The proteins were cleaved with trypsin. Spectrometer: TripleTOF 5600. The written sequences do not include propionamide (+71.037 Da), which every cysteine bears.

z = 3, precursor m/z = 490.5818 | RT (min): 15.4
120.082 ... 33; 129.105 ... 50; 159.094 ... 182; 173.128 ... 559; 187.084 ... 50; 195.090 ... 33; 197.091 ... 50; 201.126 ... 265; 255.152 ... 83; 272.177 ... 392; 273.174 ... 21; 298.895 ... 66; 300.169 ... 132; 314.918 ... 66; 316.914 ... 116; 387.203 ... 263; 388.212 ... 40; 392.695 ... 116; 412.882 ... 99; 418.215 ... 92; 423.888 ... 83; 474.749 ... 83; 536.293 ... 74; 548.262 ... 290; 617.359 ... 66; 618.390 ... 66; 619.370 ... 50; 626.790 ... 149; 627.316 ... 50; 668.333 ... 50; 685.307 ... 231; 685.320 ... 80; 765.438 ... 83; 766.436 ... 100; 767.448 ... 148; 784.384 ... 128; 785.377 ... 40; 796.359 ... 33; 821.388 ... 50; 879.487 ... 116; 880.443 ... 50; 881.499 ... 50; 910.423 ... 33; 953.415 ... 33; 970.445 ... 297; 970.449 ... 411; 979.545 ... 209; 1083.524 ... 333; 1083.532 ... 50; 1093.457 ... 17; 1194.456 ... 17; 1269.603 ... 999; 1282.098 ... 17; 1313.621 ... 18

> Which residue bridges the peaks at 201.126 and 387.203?
The step is 186.077; tryptophan (W) has residue mass 186.079 and matches it.

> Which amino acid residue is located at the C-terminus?
The residue is arginine (R).

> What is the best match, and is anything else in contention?
SIWLGEVHGMANR
Confidence in the match: confident

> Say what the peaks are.
y5 = 548.262; y6 = 685.320; y7 = 784.384; y7++ = 392.695; y9 = 970.449; y10 = 1083.532; y11 = 1269.603; b2 = 201.126; b3 = 387.203; y9-NH3 = 953.415; y11-NH3++ = 626.790; b6-H2O = 668.333; a2 = 173.128; internal IW-CO = 272.177; internal IW = 300.169; Imm-W = 159.094

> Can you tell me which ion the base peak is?
mz=1269.603; ion=y11; description=the last 11 residues (WLGEVHGMANR), charge 1+

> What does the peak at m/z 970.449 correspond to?
What appears at m/z 970.449 is y9, namely the last 9 residues (GEVHGMANR), charge 1+.

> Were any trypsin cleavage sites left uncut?
No missed sites.